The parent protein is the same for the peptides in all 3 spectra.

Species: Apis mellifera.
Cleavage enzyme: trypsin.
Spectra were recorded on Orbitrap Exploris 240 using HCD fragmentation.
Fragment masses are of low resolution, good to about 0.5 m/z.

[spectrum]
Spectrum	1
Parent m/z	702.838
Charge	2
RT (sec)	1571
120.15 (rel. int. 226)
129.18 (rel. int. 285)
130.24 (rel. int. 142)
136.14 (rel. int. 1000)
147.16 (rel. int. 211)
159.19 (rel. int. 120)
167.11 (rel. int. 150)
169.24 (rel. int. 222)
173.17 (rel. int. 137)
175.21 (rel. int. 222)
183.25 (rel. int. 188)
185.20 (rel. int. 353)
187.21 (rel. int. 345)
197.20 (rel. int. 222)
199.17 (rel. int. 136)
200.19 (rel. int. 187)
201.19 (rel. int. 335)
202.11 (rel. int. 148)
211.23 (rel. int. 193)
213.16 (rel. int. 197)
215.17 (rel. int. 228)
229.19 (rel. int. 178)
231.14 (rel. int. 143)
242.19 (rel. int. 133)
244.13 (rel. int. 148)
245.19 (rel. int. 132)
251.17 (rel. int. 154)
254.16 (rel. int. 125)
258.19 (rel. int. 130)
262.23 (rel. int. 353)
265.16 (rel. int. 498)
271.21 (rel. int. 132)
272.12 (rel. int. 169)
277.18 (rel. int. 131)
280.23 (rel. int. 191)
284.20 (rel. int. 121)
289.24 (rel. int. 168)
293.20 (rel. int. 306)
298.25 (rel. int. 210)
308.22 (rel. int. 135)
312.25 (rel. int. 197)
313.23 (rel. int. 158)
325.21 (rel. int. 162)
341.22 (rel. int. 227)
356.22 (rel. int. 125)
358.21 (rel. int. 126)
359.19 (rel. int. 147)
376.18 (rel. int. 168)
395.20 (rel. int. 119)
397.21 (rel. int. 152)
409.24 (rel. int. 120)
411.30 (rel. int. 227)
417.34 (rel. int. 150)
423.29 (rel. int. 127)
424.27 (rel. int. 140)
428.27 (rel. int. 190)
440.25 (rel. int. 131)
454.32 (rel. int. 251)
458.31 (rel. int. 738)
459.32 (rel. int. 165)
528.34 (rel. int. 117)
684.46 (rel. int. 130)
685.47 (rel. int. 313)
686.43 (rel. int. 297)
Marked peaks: 147.16 (y1+); 262.23 (y2+); 458.31 (y4+); 293.20 (b2+); 685.47 (b6+); 129.18 (y1-H2O+); 265.16 (a2+); 409.24 (a4+); 120.15 (immonium F); 459.32 (y4+ isotope)
Putative peptide: YEGSFTYVPVDK
Confidence: 0.99

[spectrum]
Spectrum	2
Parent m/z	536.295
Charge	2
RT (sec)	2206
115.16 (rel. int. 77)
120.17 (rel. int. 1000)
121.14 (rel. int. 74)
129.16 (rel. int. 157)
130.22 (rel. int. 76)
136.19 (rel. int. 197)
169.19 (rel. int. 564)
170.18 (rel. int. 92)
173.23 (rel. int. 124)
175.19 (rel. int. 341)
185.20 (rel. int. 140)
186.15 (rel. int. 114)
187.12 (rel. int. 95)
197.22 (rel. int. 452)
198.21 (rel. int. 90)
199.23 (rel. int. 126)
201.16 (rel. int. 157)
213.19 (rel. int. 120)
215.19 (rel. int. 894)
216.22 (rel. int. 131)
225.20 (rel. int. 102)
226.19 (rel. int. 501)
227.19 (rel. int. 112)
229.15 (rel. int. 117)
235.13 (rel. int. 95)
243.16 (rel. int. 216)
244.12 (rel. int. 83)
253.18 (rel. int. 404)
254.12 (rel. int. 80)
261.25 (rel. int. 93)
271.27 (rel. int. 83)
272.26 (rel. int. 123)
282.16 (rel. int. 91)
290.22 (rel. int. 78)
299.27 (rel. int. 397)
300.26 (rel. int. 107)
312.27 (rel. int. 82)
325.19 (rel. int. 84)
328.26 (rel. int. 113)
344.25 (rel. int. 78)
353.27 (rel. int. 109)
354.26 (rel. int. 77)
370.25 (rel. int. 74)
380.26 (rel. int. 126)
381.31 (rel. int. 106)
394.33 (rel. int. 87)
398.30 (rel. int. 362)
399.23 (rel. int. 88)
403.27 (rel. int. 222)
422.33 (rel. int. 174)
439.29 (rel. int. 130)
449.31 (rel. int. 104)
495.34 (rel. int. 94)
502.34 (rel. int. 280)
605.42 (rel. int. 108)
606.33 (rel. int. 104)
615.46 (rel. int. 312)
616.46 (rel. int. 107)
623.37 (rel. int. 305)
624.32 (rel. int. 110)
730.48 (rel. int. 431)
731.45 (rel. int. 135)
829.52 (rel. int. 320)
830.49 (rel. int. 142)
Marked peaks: 253.18 (y2+); 449.31 (y4+); 299.27 (b3+); 398.30 (b4+); 495.34 (b5+); 623.37 (b6+); 235.13 (y2-H2O+); 169.19 (b2-NH3+); 282.16 (b3-NH3+); 380.26 (b4-H2O+); 605.42 (b6-H2O+); 271.27 (a3+); 370.25 (a4+); 120.17 (immonium F); 399.23 (b4+ isotope); 624.32 (b6+ isotope)
Putative peptide: QGLVPQPVFS
Confidence: 0.99

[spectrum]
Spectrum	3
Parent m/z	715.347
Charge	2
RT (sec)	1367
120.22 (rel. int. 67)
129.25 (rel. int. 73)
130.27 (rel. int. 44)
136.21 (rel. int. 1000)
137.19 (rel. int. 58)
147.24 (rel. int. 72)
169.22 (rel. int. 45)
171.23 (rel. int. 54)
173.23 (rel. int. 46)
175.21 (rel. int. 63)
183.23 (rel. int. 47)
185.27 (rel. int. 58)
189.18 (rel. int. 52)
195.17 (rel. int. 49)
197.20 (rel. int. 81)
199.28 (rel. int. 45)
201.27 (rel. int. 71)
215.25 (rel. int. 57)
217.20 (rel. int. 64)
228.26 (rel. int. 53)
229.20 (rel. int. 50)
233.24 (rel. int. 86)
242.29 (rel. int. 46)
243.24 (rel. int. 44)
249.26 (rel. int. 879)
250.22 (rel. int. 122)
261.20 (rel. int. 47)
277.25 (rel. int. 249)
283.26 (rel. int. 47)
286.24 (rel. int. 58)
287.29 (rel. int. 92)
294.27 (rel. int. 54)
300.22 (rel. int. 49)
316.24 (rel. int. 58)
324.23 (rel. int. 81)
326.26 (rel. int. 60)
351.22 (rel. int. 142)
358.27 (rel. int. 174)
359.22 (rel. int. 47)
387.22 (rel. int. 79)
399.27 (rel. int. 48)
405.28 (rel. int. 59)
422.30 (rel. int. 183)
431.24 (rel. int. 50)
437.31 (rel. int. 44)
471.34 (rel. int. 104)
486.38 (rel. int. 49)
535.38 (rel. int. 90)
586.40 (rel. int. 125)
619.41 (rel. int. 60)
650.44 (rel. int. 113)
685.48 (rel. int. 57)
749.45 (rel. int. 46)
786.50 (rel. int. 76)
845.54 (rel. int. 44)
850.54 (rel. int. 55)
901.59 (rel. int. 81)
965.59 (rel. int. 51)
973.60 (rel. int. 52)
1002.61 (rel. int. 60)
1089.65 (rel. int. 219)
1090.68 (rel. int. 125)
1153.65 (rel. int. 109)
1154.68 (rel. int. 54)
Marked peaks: 147.24 (y1+); 294.27 (y2+); 351.22 (y3+); 422.30 (y4+); 535.38 (y5+); 650.44 (y6+); 749.45 (y7+); 850.54 (y8+); 965.59 (y9+); 1153.65 (y11+); 277.25 (b2+); 129.25 (y1-H2O+); 405.28 (y4-NH3+); 249.26 (a2+); 437.31 (a4+); 1154.68 (y11+ isotope)
Putative peptide: YLSTDTVDIAGM(ox)K
Confidence: 0.99

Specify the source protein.
Lysosomal aspartic protease (409341, A0A7M7R743).

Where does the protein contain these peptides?
YLSTDTVDIAGMK (136-148), QGLVPQPVFS (196-205), YEGSFTYVPVDK (230-241).

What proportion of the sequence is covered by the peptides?
A total of 35 of 385 residues (9%).